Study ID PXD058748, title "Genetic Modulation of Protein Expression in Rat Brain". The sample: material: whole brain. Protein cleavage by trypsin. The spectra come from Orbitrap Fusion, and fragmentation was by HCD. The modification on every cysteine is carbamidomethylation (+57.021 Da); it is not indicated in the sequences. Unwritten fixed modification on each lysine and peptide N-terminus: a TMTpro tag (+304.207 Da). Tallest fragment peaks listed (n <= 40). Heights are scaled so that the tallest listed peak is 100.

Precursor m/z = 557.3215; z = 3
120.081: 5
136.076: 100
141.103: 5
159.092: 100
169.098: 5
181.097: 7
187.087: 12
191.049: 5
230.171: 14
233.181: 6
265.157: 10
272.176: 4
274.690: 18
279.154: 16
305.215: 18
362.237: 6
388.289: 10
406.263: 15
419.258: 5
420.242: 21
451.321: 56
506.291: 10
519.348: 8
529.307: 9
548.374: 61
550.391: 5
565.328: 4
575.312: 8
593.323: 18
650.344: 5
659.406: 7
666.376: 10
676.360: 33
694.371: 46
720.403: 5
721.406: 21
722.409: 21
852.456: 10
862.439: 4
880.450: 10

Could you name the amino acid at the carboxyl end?
K = lysine.

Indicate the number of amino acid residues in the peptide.
Residue count: 10.

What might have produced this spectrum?
GGSSTWLEPK, 0.99

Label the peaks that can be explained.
{"159.092": "W immonium", "548.374": "y2", "451.321": "y1", "694.371": "b5", "676.360": "b5-18", "305.215": "whole tag", "593.323": "b4", "274.690": "y2^2", "506.291": "b3", "666.376": "a5", "880.450": "b6", "852.456": "a6", "575.312": "b4-18", "659.406": "y3-18", "362.237": "b1", "419.258": "b2", "565.328": "a4", "862.439": "b6-18"}

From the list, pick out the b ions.
b1, b2, b3, b4, b5 and b6.

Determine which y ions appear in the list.
y1 and y2.

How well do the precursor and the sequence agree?
Against the calculated m/z of 557.3183, the error is +5.7 ppm.

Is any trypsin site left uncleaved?
None.